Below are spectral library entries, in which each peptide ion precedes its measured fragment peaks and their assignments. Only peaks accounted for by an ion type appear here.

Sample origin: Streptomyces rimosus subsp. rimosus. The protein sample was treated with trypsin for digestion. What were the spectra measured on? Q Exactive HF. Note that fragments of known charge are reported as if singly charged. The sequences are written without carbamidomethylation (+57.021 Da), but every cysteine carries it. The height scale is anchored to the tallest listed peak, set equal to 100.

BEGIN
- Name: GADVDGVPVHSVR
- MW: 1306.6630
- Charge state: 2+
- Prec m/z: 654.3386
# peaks
101.0716[4] [a2]
110.0719[4] [imm H]
129.0663[10] [b2]
175.1196[5] [y1]
187.1082[8] [int(SV)]
215.1034[4] [int(DV)]
244.0935[28] [b3]
272.1254[6] [int(VDG)]
274.1885[1] [y2]
315.1673[7] [a4]
330.1305[3] [int(DVD)]
334.1886[1] [int(PVH)]
343.1619[3] [b4]
361.2202[5] [y3]
387.1517[3] [int(DVDG)]
440.1758[2] [b5-H2O]
481.2520[2] [y4-NH3]
497.2009[3] [b6-H2O]
498.2801[6] [y4]
515.2111[5] [b6]
586.2853[2] [a7]
596.2665[2] [b7-H2O]
597.3531[2] [y5]
614.2783[2] [b7]
676.3929[2] [y6-H2O]
677.3760[4] [y6-NH3]
694.4011[100] [y6]
793.4684[4] [y7]
850.4919[25] [y8]
948.4961[2] [y9-NH3]
965.5179[34] [y9]
1064.5863[4] [y10]
1179.6096[2] [y11]
END
Confidence in the match: 0.99

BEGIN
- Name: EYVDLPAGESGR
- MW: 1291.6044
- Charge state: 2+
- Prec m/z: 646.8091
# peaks
102.0557[7] [a1]
136.0762[15] [imm Y]
175.1196[15] [y1]
265.1190[29] [a2]
293.1142[17] [b2]
319.1732[6] [y3]
374.1725[9] [b3-H2O]
489.1967[8] [b4-H2O]
505.2397[8] [y5]
576.2775[5] [y6]
673.3274[100] [y7]
786.4134[17] [y8]
901.4394[25] [y9]
1000.5044[12] [y10]
END
Confidence in the match: 0.99

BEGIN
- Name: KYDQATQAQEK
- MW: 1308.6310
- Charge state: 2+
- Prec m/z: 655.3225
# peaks
101.0714[13] [imm Q]
101.1075[6] [a1]
102.0552[7] [imm E]
129.1026[100] [y1-H2O]
130.0862[11] [y1-NH3]
136.0757[10] [imm Y]
147.1134[15] [y1]
258.1441[15] [y2-H2O]
274.1555[7] [b2-H2O]
275.1362[2] [b2-NH3]
276.1553[10] [y2]
292.1653[10] [b2]
386.2040[4] [y3-H2O]
387.1883[11] [y3-NH3]
389.1807[3] [b3-H2O]
390.1704[3] [b3-NH3]
404.2115[4] [y3]
407.1931[8] [b3]
475.2527[13] [y4]
603.3130[4] [y5]
606.2844[6] [b5]
646.3212[3] [parent-H2O²⁺]
704.3574[22] [y6]
775.4030[15] [y7]
835.3969[3] [b7]
886.4315[6] [y8-NH3]
903.4443[7] [y8]
906.4220[8] [b8]
1001.4605[3] [y9-NH3]
1018.4844[38] [y9]
1034.4802[7] [b9]
1163.5177[8] [b10]
1181.5450[19] [y10]
1309.6331[76] [parent]
END
Confidence in the match: 0.99

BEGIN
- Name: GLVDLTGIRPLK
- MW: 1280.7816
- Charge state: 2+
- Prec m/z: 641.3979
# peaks
129.1028[15] [y1-H2O]
143.1184[57] [a2]
147.1133[14] [y1]
171.1133[62] [b2]
270.1817[15] [b3]
328.1880[8] [int(LVD)]
357.2508[10] [y3]
385.2097[22] [b4]
513.3535[11] [y4]
626.4366[8] [y5]
683.4579[57] [y6]
784.5060[100] [y7]
897.5917[52] [y8]
1012.6185[95] [y9]
1111.6901[40] [y10]
1281.7996[25] [parent]
END
Confidence in the match: 0.99

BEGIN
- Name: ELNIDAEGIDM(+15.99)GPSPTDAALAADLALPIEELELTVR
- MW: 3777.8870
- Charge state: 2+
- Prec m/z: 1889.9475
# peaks
274.1880[3] [y2]
339.1685[3] [b3-H2O]
357.1773[3] [b3]
375.2367[7] [y3]
452.2541[1] [b4-H2O]
488.3205[7] [y4]
567.2768[2] [b5-H2O]
585.2952[1] [b5]
617.3668[6] [y5]
638.3159[2] [b6-H2O]
639.3019[2] [b6-NH3]
656.3277[1] [b6]
730.4497[4] [y6]
767.3584[1] [b7-H2O]
785.3707[1] [b7]
842.3909[4] [b8]
859.4919[6] [y7]
937.4634[1] [b9-H2O]
938.4489[1] [b9-NH3]
955.4861[1] [b9]
988.5401[7] [y8]
1198.6725[100] [y10]
1311.7574[22] [y11]
1382.7963[20] [y12]
1495.8811[8] [y13]
1496.8970[10] [y13 isotope]
1610.9037[16] [y14]
1681.9410[23] [y15]
1752.9805[26] [y16]
1866.0660[13] [y17]
1937.1023[9] [y18]
2008.1577[4] [y19]
2321.2668[16] [y22]
2562.3750[3] [y25]
END
Confidence in the match: 0.99